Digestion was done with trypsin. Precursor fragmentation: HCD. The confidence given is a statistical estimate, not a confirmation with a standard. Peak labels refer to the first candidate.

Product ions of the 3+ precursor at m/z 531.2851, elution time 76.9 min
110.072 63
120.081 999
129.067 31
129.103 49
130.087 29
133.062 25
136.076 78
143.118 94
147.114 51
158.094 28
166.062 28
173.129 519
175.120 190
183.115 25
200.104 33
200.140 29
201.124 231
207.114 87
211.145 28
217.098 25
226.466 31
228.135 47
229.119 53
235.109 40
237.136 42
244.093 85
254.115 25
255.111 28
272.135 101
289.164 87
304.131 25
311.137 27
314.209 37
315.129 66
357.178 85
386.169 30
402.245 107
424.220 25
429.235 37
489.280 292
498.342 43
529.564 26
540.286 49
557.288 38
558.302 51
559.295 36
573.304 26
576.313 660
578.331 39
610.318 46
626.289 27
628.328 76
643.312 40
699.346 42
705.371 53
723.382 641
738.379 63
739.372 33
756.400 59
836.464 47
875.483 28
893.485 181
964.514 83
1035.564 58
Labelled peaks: 175.120 [y1 +R], 289.164 [y2 +N], 402.245 [y3 +I], 489.280 [y4 +S], 576.313 [y5 +S], 723.382 [y6 +F], 836.464 [y7 +I], 893.485 [y8 +G], 964.514 [y9 +A], 1035.564 [y10 +A], 201.124 [b2 +SL], 314.209 [b3 +L], 429.235 [b4 +D], 557.288 [b5 +Q], 628.328 [b6 +A], 756.400 [b8 +AG], 158.094 [y1-17], 272.135 [y2-17], 558.302 [y5-18], 705.371 [y6-18], 875.483 [y8-18], 573.304 [y11-18^2], 183.115 [b2-18], 610.318 [b6-18], 738.379 [b8-18], 739.372 [b8-17], 173.129 [a2], 129.067 [int. AG], 200.104 [int. QA], 200.140 [int. IN-28], 207.114 [int. FS-28], 217.098 [int. FS-18], 228.135 [int. IN], 229.119 [int. LD], 235.109 [int. FS], 244.093 [int. DQ], 315.129 [int. DQA], 357.178 [int. LDQ], 386.169 [int. DQAA], 120.081 [imm F]
Candidates:
1. SLLDQAAGIFSSINR 99%
Mass error: -1.9 ppm | Intensity explained: 85% | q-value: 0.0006 | Peptide ends: one end was not made by the enzyme | Order not fixed by the main ion series: S1-L2